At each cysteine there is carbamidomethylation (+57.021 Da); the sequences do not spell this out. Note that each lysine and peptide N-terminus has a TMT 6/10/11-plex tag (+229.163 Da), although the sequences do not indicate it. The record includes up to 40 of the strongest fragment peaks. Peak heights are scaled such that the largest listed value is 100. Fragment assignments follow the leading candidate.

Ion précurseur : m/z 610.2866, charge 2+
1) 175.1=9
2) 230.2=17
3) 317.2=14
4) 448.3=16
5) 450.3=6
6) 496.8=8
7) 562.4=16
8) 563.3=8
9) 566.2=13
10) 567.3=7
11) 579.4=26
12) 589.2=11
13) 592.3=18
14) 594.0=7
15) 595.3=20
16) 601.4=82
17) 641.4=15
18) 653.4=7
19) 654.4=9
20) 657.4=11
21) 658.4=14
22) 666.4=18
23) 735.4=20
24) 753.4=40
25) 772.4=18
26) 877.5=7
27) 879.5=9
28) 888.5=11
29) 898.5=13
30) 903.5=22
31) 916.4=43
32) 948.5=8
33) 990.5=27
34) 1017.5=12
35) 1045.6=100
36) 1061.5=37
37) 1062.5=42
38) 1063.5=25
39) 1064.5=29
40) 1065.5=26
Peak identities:
175.1 y1+
641.4 y5+
772.4 y6+
903.5 y7+
317.2 b1+
448.3 b2+
579.4 b3+
666.4 b4+
753.4 b5+
916.4 b6+
1045.6 b7+
450.3 y3-NH3+
735.4 b5-H2O+
898.5 b6-H2O+
888.5 a6+
601.4 precursor-H2O++
Sequences that fit:
1) SMMSSYER, 99%
Elemental formula: C47[13C]4H83N12[15N]O17S2
Calculated monoisotopic mass: 1218.5576 Da
Share of listed intensity explained: 54%
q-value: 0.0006
Organism: Homo sapiens
Observed mass: 1218.559 Da

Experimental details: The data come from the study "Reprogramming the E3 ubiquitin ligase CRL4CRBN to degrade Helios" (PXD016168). The sample was prepared from Homo sapiens. Experimental condition: run type: fraction series; strain: Jurkat; material: cells; health: T-cell acute lymphoblastic leukemia cell line; time: 4 hours; tmt channels: vehicle (DMSO) x3, ALV1 1 µM, ALV2 1 µM; fraction: 16. Proteolytic enzyme: trypsin. Note that the data were acquired on Orbitrap Fusion Lumos with CID fragmentation. MS2 resolution: low (0.5 m/z tolerance).